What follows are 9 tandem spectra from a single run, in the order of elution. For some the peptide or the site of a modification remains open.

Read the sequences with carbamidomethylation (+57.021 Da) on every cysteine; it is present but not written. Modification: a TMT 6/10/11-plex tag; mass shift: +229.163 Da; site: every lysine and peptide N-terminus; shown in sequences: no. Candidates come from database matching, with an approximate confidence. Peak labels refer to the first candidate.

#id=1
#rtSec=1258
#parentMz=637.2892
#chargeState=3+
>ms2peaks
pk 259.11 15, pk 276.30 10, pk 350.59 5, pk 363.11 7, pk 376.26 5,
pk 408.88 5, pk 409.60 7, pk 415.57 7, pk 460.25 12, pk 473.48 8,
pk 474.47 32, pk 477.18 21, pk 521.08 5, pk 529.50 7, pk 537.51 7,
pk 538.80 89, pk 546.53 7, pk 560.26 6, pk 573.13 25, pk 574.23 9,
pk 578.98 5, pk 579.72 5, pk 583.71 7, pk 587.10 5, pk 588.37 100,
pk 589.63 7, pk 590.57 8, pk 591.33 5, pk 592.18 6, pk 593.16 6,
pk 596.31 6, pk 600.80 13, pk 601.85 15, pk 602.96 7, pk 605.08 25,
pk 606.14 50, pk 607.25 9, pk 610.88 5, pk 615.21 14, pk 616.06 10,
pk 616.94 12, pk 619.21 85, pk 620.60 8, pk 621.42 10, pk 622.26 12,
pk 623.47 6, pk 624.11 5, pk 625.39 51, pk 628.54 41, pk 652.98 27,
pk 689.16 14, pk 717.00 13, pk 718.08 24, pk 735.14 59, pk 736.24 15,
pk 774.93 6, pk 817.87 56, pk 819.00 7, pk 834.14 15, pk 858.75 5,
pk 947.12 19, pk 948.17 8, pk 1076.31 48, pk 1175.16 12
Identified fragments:
- 363.11: y(3)
- 477.18: y(4)
- 606.14: y(5)
- 735.14: y(6)
- 834.14: y(7)
- 546.53: y(9) 2+
- 560.26: b(3)
- 689.16: b(4)
- 947.12: b(6)
- 1076.31: b(7)
- 538.80: b(7) 2+
- 588.37: b(8) 2+
- 652.98: b(9) 2+
- 817.87: b(12) 2+
- 718.08: y(6)-NH3
- 607.25: y(5) isotope
- 736.24: y(6) isotope
- 948.17: b(6) isotope
Likeliest peptide: SNEEEEEVEENSTR (confidence 0.99)
PTMs: only the fixed ones | Backbone bonds with an ion: 10 of 13 | Source protein: General vesicular transport factor p115 (USO1, O60763) | Cleavage: one end was not made by the enzyme | Residues whose order the peaks leave open: S1-E3, T13-R14

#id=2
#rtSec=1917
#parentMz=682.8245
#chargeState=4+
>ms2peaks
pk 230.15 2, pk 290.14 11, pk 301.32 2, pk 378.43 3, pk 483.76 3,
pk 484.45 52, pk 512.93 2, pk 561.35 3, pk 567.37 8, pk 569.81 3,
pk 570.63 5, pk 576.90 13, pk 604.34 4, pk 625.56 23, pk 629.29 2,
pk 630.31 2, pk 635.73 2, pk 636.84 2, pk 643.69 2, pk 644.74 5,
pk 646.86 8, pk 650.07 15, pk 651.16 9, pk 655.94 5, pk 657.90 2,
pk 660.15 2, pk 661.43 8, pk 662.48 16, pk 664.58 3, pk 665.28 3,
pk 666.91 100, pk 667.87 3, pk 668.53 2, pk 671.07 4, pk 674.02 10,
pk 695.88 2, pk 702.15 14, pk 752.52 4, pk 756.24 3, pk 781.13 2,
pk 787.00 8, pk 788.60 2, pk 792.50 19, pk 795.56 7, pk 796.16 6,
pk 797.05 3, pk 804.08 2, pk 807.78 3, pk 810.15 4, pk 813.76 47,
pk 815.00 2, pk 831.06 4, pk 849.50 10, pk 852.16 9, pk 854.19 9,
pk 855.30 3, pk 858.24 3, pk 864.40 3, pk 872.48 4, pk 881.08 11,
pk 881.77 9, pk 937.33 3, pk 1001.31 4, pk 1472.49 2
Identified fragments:
- 290.14: y(2)
- 854.19: y(8)
- 1001.31: y(9)
- 569.81: y(10) 2+
- 881.08: y(19) 2+
- 810.15: y(23) 3+
- 378.43: b(3) 2+
- 484.45: b(5) 2+
- 512.93: b(6) 2+
- 561.35: b(7) 2+
- 646.86: b(10) 2+
- 752.52: b(13) 2+
- 864.40: b(15) 2+
- 576.90: b(15) 3+
- 702.15: b(19) 3+
- 813.76: b(22) 3+
- 852.16: b(23) 3+
- 661.43: y(13)-H2O 2+
- 872.48: y(19)-H2O 2+
- 787.00: b(14)-H2O 2+
- 625.56: b(16) 3+ or y(5)
- 855.30: y(8) isotope
Likeliest peptide: APKPDGPGGGPGGSHM(+15.99)GGN(+0.98)YGDDR (confidence 0.95)
PTMs: oxidation on M16 and deamidation on N19 | Backbone bonds with an ion: 13 of 23 | Source protein: RNA-binding protein FUS (FUS, P35637) | Residues whose order the peaks leave open: P2-K3, P4-D5, P11-G13, G17-N19, Y20-D22

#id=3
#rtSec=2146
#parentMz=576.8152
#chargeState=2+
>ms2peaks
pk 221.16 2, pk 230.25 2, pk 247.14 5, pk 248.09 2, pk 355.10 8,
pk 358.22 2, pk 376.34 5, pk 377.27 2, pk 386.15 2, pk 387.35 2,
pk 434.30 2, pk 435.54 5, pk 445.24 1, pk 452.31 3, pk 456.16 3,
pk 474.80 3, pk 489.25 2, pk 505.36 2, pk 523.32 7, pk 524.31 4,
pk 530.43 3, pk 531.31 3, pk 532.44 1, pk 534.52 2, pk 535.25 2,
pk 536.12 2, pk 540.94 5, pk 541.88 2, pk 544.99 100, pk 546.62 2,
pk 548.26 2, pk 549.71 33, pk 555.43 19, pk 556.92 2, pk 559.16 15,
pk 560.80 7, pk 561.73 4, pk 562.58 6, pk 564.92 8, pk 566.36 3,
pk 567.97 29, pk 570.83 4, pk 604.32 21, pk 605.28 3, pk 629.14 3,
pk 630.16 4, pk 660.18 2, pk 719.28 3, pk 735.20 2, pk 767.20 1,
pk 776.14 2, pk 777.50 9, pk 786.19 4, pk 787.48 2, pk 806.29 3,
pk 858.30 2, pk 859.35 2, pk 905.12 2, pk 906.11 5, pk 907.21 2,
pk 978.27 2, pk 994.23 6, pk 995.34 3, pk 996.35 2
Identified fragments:
- 505.36: y(5)
- 604.32: y(6)
- 806.29: b(6)
- 531.31: b(3)-H2O
- 567.97: prec-H2O 2+
- 605.28: y(6) isotope
Likeliest peptide: SMTVSAATR (confidence 0.45) / GFN(+0.98)SVATAR (confidence 0.15) / anything else (confidence 0.40)
The evidence is split between these peptides.

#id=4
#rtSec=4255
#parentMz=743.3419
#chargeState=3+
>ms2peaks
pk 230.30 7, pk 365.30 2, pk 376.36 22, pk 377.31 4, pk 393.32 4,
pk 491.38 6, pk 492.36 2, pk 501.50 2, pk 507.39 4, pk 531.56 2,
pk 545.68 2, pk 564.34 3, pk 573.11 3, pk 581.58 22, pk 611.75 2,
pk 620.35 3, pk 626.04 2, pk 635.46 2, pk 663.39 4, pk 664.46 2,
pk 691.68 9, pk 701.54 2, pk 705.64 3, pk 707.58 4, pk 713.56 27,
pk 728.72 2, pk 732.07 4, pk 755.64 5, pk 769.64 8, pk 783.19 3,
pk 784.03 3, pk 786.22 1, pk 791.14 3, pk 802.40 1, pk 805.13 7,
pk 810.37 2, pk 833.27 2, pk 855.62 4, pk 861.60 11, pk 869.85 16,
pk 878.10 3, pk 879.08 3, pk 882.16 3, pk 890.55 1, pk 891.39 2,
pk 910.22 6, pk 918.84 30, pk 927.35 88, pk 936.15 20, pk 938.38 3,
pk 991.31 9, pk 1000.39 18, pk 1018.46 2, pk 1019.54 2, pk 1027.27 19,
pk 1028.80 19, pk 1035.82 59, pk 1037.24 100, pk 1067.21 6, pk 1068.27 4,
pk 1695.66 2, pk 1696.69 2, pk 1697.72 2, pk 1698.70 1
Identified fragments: none
Likeliest peptide: not identified

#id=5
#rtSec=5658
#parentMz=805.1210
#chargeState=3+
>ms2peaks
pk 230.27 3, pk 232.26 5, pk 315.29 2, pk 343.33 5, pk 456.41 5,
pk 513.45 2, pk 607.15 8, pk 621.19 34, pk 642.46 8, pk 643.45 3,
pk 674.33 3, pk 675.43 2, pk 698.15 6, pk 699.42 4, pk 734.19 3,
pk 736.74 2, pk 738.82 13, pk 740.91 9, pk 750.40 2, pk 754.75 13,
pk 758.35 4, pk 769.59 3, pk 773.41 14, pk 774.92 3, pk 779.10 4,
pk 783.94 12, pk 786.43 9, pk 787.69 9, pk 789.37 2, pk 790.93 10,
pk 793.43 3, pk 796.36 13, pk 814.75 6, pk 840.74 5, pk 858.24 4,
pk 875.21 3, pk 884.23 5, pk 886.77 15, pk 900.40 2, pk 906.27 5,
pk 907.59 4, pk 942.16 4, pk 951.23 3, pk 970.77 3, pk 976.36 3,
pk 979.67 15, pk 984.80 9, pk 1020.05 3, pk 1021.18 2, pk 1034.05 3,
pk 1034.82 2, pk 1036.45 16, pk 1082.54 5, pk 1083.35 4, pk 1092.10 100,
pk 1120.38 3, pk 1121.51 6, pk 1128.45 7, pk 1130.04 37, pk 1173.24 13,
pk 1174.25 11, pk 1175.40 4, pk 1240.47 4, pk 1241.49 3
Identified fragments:
- 232.26: y(2)
- 814.75: y(14) 2+
- 858.24: y(15) 2+
- 886.77: y(16) 2+
- 951.23: y(17) 2+
- 979.67: y(18) 2+
- 1036.45: y(19) 2+
- 343.33: b(1)
- 456.41: b(2)
- 513.45: b(3)
- 642.46: b(4)
- 699.42: b(5)
- 786.43: b(6)
- 621.19: b(8) 2+
- 698.15: b(10) 2+
- 754.75: b(11) 2+
- 840.74: b(13) 2+
- 884.23: b(14) 2+
- 984.80: b(16) 2+
- 1092.10: b(18) 2+
- 1120.38: b(19) 2+
- 315.29: a(1)
- 796.36: b(12)-H2O 2+ or b(12)-NH3 2+
- 643.45: b(4) isotope
Likeliest peptide: LLGEGSPKPGITASSNVN(+0.98)GR (confidence 0.98)
PTMs: deamidation on N18 | Backbone bonds with an ion: 14 of 19 | Source protein: E3 ubiquitin-protein ligase CBL-B (CBLB, Q13191) | Residues whose order the peaks leave open: P7-K8, P9-G10, T12-A13, S15-N16, V17-N18

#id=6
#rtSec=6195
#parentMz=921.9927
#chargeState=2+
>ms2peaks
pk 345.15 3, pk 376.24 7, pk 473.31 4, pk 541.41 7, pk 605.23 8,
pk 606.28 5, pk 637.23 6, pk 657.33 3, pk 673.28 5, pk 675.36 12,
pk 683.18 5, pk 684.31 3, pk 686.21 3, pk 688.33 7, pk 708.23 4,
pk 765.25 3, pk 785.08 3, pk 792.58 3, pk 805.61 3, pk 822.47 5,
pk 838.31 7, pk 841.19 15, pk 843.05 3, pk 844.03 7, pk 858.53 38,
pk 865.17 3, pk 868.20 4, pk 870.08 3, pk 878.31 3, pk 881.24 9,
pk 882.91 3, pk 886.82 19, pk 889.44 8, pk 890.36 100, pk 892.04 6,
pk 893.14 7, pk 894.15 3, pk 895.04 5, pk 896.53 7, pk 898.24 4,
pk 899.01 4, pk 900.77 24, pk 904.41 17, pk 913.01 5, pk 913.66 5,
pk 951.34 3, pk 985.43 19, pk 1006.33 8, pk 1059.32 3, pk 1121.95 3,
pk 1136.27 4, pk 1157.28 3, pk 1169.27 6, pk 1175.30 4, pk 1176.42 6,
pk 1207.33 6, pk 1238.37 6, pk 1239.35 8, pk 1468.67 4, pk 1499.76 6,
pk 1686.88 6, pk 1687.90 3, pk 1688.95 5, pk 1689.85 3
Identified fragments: none
Likeliest peptide: no reliable match

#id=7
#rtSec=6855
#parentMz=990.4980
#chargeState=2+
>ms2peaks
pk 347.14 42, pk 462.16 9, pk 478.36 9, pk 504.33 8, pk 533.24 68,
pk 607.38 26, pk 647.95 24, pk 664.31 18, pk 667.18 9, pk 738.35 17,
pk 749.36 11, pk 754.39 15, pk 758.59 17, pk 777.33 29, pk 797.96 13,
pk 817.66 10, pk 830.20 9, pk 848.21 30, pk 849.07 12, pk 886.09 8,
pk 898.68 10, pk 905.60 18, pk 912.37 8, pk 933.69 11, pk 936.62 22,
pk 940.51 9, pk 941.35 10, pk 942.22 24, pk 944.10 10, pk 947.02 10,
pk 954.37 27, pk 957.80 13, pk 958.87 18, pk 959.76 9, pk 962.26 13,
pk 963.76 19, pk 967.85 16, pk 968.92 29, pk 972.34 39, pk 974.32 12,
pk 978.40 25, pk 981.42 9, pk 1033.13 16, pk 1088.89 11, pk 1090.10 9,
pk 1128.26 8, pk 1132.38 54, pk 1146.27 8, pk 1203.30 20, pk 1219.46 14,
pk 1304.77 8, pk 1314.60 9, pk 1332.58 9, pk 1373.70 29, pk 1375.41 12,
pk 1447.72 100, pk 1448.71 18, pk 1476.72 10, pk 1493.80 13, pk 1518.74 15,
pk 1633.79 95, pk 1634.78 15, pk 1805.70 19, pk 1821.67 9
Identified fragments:
- 347.14: y(3)
- 462.16: y(4)
- 533.24: y(5)
- 647.95: y(6)
- 1132.38: y(11)
- 1203.30: y(12)
- 1373.70: y(14)
- 478.36: b(2)
- 607.38: b(3)
- 664.31: b(4)
- 777.33: b(5)
- 905.60: b(7)
- 1219.46: b(10)
- 1332.58: b(11)
- 1447.72: b(12)
- 1518.74: b(13)
- 1633.79: b(14)
- 1805.70: b(16)
- 1314.60: b(11)-H2O
- 749.36: a(5)
- 830.20: y(8)-H2O or b(6)-H2O
- 848.21: y(8) or b(6)
- 981.42: prec-H2O 2+
- 1448.71: b(12) isotope
- 1634.78: b(14) isotope
Likeliest peptide: TFEGIAGQVSIDAN(+0.98)GDR (confidence 0.99)
PTMs: deamidation on N14 | Backbone bonds with an ion: 12 of 16 | Source protein: Atrial natriuretic peptide receptor 3 (NPR3, P17342) | Residues whose order the peaks leave open: T1-F2, Q8-S10, G15-D16

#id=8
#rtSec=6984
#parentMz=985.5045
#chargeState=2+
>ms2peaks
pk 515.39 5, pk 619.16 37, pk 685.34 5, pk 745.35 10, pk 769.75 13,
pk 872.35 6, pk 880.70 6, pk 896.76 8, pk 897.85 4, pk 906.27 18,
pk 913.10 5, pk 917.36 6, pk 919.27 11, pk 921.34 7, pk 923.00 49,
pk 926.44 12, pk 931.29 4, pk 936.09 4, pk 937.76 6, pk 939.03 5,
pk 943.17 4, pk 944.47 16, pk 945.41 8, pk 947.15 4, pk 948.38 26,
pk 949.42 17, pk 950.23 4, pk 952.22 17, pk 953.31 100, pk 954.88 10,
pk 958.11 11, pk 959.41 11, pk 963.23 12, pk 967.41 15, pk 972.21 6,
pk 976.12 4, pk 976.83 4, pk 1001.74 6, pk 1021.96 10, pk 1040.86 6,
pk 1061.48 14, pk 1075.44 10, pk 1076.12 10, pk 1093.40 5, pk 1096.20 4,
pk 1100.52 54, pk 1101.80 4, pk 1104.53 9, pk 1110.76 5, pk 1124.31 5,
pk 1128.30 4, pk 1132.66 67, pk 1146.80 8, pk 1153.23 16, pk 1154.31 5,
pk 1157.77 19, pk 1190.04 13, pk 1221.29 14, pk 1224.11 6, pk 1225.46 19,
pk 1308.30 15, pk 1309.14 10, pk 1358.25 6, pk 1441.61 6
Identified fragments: none
Likeliest peptide: no reliable match

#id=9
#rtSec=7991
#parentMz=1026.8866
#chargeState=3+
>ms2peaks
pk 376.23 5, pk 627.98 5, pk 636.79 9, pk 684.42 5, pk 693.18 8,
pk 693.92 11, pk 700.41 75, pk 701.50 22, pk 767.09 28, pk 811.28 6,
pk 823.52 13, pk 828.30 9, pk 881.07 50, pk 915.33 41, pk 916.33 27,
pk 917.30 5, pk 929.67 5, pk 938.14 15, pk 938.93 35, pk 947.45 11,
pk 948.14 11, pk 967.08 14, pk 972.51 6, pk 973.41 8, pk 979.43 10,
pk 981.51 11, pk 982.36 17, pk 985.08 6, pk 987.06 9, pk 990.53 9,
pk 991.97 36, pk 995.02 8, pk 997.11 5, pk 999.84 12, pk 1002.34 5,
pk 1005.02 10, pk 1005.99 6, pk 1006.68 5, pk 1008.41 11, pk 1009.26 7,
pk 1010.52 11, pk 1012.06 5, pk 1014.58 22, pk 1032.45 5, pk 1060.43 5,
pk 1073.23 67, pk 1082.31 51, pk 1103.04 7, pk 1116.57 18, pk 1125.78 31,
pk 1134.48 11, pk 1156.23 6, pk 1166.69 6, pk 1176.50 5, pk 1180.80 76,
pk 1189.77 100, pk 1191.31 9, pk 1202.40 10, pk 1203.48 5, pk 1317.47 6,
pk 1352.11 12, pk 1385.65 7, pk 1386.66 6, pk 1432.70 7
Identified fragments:
- 376.23: y(1)
- 700.41: y(4)
- 828.30: y(5)
- 915.33: y(6)
- 1014.58: y(7)
- 1432.70: y(11)
- 636.79: b(7) 2+
- 1385.65: b(8)
- 767.09: b(9) 2+
- 823.52: b(10) 2+
- 881.07: b(11) 2+
- 938.93: b(12) 2+
- 982.36: b(13) 2+
- 1032.45: b(14) 2+
- 1082.31: b(15) 2+
- 1125.78: b(16) 2+
- 1189.77: b(17) 2+
- 1352.11: b(20) 2+
- 929.67: b(12)-H2O 2+
- 1073.23: b(15)-H2O 2+
- 1116.57: b(16)-H2O 2+
- 1180.80: b(17)-H2O 2+
- 973.41: b(13)-NH3 2+ or b(13)-H2O 2+
- 701.50: y(4) isotope
- 916.33: y(6) isotope
- 1386.66: b(8) isotope
Likeliest peptide: KYSSCSTIFLDDSTVSQPNLK via the M+1 peak (confidence 0.99)
PTMs: only the fixed ones | Backbone bonds with an ion: 12 of 20 | Source protein: Cyclin-Y (CCNY, Q8ND76) | Residues whose order the peaks leave open: K1-T7, P18-L20

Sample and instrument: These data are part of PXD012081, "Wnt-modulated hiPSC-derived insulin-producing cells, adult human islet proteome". The origin of the sample is Homo sapiens. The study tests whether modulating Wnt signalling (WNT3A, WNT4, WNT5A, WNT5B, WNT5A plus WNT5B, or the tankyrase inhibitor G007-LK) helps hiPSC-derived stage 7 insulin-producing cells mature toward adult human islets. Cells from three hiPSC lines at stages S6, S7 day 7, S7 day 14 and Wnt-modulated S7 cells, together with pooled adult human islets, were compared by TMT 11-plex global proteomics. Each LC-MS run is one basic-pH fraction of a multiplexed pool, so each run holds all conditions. The proteins underwent trypsin digestion. Fragmentation: CID; instrument: Orbitrap Fusion. Low-resolution MS/MS; allow 0.5 m/z on fragment masses.